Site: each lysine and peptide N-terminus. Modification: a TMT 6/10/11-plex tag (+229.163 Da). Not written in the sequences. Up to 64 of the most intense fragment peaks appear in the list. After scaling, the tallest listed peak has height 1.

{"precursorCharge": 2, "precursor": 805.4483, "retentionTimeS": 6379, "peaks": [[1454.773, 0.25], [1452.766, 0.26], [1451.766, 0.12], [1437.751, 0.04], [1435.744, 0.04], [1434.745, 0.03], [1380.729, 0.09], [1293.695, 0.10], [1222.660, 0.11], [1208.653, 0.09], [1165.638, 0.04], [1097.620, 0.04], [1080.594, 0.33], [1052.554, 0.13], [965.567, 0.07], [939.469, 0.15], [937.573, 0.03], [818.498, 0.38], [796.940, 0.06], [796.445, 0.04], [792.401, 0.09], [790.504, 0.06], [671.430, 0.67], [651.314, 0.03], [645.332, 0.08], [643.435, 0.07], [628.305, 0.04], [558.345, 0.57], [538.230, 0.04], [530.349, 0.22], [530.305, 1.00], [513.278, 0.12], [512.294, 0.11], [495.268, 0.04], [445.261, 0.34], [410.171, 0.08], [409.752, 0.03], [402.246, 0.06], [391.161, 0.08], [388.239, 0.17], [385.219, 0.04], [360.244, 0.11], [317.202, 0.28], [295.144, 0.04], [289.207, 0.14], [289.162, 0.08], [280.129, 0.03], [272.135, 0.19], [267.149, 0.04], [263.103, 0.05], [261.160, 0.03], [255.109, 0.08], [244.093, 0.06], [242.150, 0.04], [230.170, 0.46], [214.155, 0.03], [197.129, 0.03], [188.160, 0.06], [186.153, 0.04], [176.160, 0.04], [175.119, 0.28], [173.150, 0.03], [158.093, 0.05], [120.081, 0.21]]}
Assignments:
y1: 175.12
y2: 289.16
y3: 402.25
y4: 530.31
y5: 645.33
y6: 792.40
y7: 939.47
y8: 1052.55
y9: 1165.64
y10: 1222.66
y11: 1293.70
b1: 317.20
b2: 388.24
b3: 445.26
b4: 558.35
b5: 671.43
b6: 818.50
b7: 965.57
b8: 1080.59
b9: 1208.65
y1-NH3: 158.09
y2-NH3: 272.14
y3-NH3: 385.22
y4-H2O: 512.29
y4-NH3: 513.28
y5-NH3: 628.31
a1: 289.21
a2: 360.24
a4: 530.35
a5: 643.44
a6: 790.50
a7: 937.57
precursor-H2O++: 796.45
precursor-NH3++: 796.94
QI-CO internal: 214.16
QI internal: 242.15
DQ internal: 244.09
LF internal: 261.16
FD internal: 263.10
FF-CO internal: 267.15
FF internal: 295.14
FDQ internal: 391.16
FFD internal: 410.17
FFDQ internal: 538.23
F immonium: 120.08
cleaved tag: 230.17
Matches:
* SAGLLFFDQINR [99%]
Formula: C71[13C]4H117N18[15N]O20
Calculated monoisotopic mass: 1608.8827 Da
Precursor mass error: -0.4 ppm
Bonds covered: 11 of 11
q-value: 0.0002
Source protein: Endonuclease (EndoG, Q7JXB9)
Protein positions: 288-299
Precursor neutral mass: 1608.882 Da
Residues whose order the peaks leave open: none

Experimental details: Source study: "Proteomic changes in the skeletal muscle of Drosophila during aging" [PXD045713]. Sample source (organism): Drosophila melanogaster. Recorded for this sample: run type: fraction series; strain: w1118; material: thorax (skeletal muscle), male; mixed conditions: age 1 week and 8 weeks; fraction: 10. Enzyme: trypsin. Recorded with HCD fragmentation (instrument: Orbitrap Fusion).